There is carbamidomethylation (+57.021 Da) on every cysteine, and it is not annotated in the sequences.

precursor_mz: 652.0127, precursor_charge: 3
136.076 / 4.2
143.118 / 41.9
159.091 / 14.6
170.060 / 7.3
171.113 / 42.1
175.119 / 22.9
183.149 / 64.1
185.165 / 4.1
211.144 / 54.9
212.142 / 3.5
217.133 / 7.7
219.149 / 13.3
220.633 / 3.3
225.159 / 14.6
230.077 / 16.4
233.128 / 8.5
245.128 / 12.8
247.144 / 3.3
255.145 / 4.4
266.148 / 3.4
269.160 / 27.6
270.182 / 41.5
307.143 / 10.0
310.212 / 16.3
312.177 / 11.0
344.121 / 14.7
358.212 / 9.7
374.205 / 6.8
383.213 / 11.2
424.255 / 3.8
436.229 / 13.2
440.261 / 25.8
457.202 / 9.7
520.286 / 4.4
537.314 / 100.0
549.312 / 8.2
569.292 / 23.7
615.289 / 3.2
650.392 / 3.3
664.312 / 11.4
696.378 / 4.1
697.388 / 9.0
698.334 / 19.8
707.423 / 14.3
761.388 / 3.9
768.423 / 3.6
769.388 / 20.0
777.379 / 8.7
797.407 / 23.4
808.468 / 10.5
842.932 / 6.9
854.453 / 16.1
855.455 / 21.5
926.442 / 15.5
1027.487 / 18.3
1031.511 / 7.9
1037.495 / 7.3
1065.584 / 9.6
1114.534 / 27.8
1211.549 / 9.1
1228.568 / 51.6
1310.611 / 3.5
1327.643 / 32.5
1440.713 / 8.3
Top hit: GLVFPLVNSTEVEWAHR
Conf.: very strong
Modifications: none; Chemical formula: C90H136N24O25; Precursor error: +2.8 ppm; Matched intensity: 61%; Cleavages seen: 15 of 16; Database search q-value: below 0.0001; Organism: Dreissena polymorpha; Precursor neutral mass: 1953.016 Da
Fragment annotation:
136.076 / 4.2 (unassigned)
143.118 / 41.9 (a2)
159.091 / 14.6 (W immonium)
170.060 / 7.3 (unassigned)
171.113 / 42.1 (b2)
175.119 / 22.9 (y1)
183.149 / 64.1 (internal PL-CO)
185.165 / 4.1 (unassigned)
211.144 / 54.9 (internal PL)
212.142 / 3.5 (unassigned)
217.133 / 7.7 (internal FP-CO)
219.149 / 13.3 (internal VF-CO)
220.633 / 3.3 (unassigned)
225.159 / 14.6 (unassigned)
230.077 / 16.4 (unassigned)
233.128 / 8.5 (unassigned)
245.128 / 12.8 (internal FP)
247.144 / 3.3 (internal VF)
255.145 / 4.4 (unassigned)
266.148 / 3.4 (unassigned)
269.160 / 27.6 (unassigned)
270.182 / 41.5 (b3)
307.143 / 10.0 (unassigned)
310.212 / 16.3 (internal PLV)
312.177 / 11.0 (y2)
344.121 / 14.7 (unassigned)
358.212 / 9.7 (internal FPL)
374.205 / 6.8 (unassigned)
383.213 / 11.2 (y3)
424.255 / 3.8 (internal PLVN)
436.229 / 13.2 (unassigned)
440.261 / 25.8 (unassigned)
457.202 / 9.7 (unassigned)
520.286 / 4.4 (unassigned)
537.314 / 100.0 (unassigned)
549.312 / 8.2 (unassigned)
569.292 / 23.7 (y4)
615.289 / 3.2 (unassigned)
650.392 / 3.3 (unassigned)
664.312 / 11.4 (y11²⁺)
696.378 / 4.1 (unassigned)
697.388 / 9.0 (unassigned)
698.334 / 19.8 (y5)
707.423 / 14.3 (unassigned)
761.388 / 3.9 (unassigned)
768.423 / 3.6 (unassigned)
769.388 / 20.0 (y13²⁺)
777.379 / 8.7 (unassigned)
797.407 / 23.4 (y6)
808.468 / 10.5 (unassigned)
842.932 / 6.9 (y14²⁺)
854.453 / 16.1 (unassigned)
855.455 / 21.5 (unassigned)
926.442 / 15.5 (y7)
1027.487 / 18.3 (y8)
1031.511 / 7.9 (unassigned)
1037.495 / 7.3 (unassigned)
1065.584 / 9.6 (unassigned)
1114.534 / 27.8 (y9)
1211.549 / 9.1 (y10-NH3)
1228.568 / 51.6 (y10)
1310.611 / 3.5 (y11-NH3)
1327.643 / 32.5 (y11)
1440.713 / 8.3 (y12)

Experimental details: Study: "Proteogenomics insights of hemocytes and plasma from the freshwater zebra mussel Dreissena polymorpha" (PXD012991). The sample was obtained from Dreissena polymorpha. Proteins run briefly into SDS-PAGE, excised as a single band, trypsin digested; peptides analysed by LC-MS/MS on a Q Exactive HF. Digestion: trypsin.